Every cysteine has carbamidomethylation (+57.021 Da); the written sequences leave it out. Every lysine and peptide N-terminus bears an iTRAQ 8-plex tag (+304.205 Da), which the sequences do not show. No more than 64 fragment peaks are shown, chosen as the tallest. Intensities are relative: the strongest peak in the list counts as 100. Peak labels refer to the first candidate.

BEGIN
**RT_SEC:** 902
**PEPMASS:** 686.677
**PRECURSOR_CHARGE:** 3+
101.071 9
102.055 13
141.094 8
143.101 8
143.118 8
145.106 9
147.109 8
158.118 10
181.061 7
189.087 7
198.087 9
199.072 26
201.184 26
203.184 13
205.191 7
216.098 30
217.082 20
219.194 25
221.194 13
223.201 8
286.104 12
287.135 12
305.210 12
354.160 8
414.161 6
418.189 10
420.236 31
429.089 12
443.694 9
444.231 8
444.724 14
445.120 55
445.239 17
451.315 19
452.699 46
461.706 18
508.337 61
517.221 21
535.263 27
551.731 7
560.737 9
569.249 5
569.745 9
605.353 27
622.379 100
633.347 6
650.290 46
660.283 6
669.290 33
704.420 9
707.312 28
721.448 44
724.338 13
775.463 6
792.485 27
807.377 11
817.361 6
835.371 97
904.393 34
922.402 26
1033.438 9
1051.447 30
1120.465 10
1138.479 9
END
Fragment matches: y1 +K at 451.315, y2 +G at 508.337, y3 +N at 622.379, y4 +V at 721.448, y5 +A at 792.485, b1 +D at 420.236, b2 +D at 535.263, b3 +D at 650.290, b4 +G at 707.312, b5 +Q at 835.371, b6 +S at 922.402, b7 +E at 1051.447, b8 +S at 1138.479, y3-NH3 at 605.353, y4-NH3 at 704.420, y5-NH3 at 775.463, b5-H2O at 817.361, b6-H2O at 904.393, b7-H2O at 1033.438, b8-H2O at 1120.465, a5 at 807.377, int(SE-CO) at 189.087, int(QS-H2O) at 198.087, int(SE-H2O) at 199.072, int(QS) at 216.098, int(SE) at 217.082, int(SQA) at 287.135, immonium Q at 101.071, immonium E at 102.055, intact tag at 305.210
Match: DDDGQSESQAVNGK
Conf.: 99%
Not ruled out: none found
PTMs: only the fixed ones | Chemical formula: C69[13C]14H136N24[15N]2O34 | Monoisotopic mass: 2057.0123 Da | Backbone bonds with an ion: 13 of 13 | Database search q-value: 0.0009 | Order taken from the database: none

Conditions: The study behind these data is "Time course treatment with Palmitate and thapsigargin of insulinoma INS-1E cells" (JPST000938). The sample derives from Rattus rattus. For digestion, trypsin was used. Instrument: LTQ Orbitrap Velos (fragmentation by HCD).